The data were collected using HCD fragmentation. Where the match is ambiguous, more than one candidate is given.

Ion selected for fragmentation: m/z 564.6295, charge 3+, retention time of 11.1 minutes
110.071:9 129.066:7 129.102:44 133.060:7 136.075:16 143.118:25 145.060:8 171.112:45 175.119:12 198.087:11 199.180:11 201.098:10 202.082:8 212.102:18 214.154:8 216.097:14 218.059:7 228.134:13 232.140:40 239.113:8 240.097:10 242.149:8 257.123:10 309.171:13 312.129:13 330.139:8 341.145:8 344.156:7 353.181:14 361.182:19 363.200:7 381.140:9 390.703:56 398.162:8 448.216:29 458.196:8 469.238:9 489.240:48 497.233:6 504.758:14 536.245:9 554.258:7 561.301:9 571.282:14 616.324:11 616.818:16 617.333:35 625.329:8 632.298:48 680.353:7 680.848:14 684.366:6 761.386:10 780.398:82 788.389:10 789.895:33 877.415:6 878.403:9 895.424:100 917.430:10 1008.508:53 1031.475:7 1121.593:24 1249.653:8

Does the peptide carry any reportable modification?
Yes, it is modified: deamidation on N9.

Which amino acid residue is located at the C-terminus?
Arginine, written R.

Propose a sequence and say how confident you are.
LGGSQQLLN[+0.9840]YKQEGR
Confidence: secure

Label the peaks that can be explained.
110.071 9 ?
129.066 7 ?
129.102 44 ?
133.060 7 ?
136.075 16 Y immonium
143.118 25 a2
145.060 8 internal GS
171.112 45 b2
175.119 12 y1
198.087 11 internal SQ-H2O
199.180 11 ?
201.098 10 ?
202.082 8 internal GGS
212.102 18 ?
214.154 8 internal QL-CO
216.097 14 internal SQ
218.059 7 ?
228.134 13 b3
232.140 40 y2
239.113 8 ?
240.097 10 ?
242.149 8 internal QL
257.123 10 internal QQ
309.171 13 y5++
312.129 13 ?
330.139 8 internal GGSQ
341.145 8 ?
344.156 7 y3-NH3
353.181 14 ?
361.182 19 y3
363.200 7 ?
381.140 9 ?
390.703 56 y6++
398.162 8 ?
448.216 29 y7++
458.196 8 ?
469.238 9 ?
489.240 48 y4
497.233 6 ?
504.758 14 y8++
536.245 9 ?
554.258 7 b6-NH3
561.301 9 y9++
571.282 14 b6
616.324 11 y10-H2O++
616.818 16 y10-NH3++
617.333 35 y5
625.329 8 y10++
632.298 48 ?
680.353 7 y11-H2O++
680.848 14 y11-NH3++
684.366 6 b7
761.386 10 y13++
780.398 82 y6
788.389 10 ?
789.895 33 y14++
877.415 6 y7-H2O
878.403 9 y7-NH3
895.424 100 y7
917.430 10 ?
1008.508 53 y8
1031.475 7 ?
1121.593 24 y9
1249.653 8 y10

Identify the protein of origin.
Semenogelin-2 (SEMG2, Q02383), residues 100 to 114.